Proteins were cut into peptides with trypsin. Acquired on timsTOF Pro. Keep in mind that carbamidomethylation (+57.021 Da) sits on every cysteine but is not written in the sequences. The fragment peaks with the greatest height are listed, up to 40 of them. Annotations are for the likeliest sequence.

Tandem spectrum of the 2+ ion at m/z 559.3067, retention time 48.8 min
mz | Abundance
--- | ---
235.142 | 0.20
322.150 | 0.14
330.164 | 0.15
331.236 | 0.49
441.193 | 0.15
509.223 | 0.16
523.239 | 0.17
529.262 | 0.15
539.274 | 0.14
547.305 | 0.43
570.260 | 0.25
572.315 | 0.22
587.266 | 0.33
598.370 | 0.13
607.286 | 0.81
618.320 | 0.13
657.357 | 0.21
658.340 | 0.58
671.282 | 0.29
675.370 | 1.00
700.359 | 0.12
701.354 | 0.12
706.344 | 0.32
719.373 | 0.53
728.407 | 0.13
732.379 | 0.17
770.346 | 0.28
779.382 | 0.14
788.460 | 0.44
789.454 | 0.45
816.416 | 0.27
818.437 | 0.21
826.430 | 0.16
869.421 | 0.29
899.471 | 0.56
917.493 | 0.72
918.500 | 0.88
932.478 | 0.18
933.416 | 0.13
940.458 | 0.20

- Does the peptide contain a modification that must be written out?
  No, none.

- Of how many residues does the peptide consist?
  Its length is 10 residues.

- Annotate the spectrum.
  331.236	y3 +IAK
547.305	y5 +SE
675.370	y6 +Q
788.460	y7 +I
917.493	y8 +E
330.164	b3 +TVE
658.340	b6 +IQS
657.357	y6-H2O
899.471	y8-H2O
770.346	b7-NH3

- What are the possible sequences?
    TVEIQSEIAK - 0.99